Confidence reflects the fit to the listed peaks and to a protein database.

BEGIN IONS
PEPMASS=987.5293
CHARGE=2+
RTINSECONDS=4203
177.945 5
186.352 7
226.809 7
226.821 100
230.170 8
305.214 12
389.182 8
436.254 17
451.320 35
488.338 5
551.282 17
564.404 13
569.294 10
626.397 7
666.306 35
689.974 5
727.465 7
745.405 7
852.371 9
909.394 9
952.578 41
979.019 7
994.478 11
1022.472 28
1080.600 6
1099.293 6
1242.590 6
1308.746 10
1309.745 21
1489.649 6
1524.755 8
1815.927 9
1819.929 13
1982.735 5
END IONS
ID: (tmtpro)-MDN(deam)GEGLPQYIK(tmtpro) [0.99]
Mass error: +0.8 ppm; Explained intensity: 52%; Bonds covered: 9 of 11; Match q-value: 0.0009; Stretches of unproven order: G4-E5, P8-Q9
Peak assignments: 451.320 y1+, 564.404 y2+, 727.465 y3+, 952.578 y5+, 1308.746 y9+, 436.254 b1+, 551.282 b2+, 666.306 b3+, 852.371 b5+, 909.394 b6+, 1022.472 b7+, 994.478 a7+, 979.019 precursor-NH3++, 389.182 int. PQY, 305.214 cleaved tag

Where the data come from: Proteolysis was carried out with trypsin. These spectra were measured on Orbitrap Fusion Lumos.